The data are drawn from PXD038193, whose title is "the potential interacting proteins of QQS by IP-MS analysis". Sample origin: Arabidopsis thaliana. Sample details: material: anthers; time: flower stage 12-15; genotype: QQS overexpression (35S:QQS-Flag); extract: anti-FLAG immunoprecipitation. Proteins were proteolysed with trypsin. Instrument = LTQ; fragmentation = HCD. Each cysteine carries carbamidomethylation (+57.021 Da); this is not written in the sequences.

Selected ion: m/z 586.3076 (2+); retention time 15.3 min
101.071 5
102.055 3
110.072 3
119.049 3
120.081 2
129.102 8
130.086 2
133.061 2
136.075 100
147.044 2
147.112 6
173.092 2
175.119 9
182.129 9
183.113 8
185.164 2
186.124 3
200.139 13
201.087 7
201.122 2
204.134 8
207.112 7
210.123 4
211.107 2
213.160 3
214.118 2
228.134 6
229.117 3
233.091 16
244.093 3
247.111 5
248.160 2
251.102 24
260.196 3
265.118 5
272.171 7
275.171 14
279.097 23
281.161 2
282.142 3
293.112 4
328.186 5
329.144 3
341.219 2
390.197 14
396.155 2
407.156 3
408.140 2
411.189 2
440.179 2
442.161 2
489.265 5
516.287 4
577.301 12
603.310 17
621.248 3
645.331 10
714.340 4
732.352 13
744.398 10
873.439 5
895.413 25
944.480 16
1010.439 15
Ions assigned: 944.480 -> y8, 200.139 -> a2, 577.301 -> precursor-H2O 2+, 645.331 -> y5, 744.398 -> y6, 175.119 -> y1, 228.134 -> b2, 873.439 -> y7, 101.071 -> a1, 210.123 -> b2-H2O, 516.287 -> y4, 282.142 -> b3-NH3, 102.055 -> immonium E, 411.189 -> b4-NH3, 211.107 -> b2-NH3, 281.161 -> b3-H2O
What it could be:
- QVAEVENNLR, confident
Formula: C48H82N16O18; Error: +1.1 ppm; Explained intensity: 21%; Cleavages seen: 6 of 9; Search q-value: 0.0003; Order taken from the database: Q1-V2, N7-L9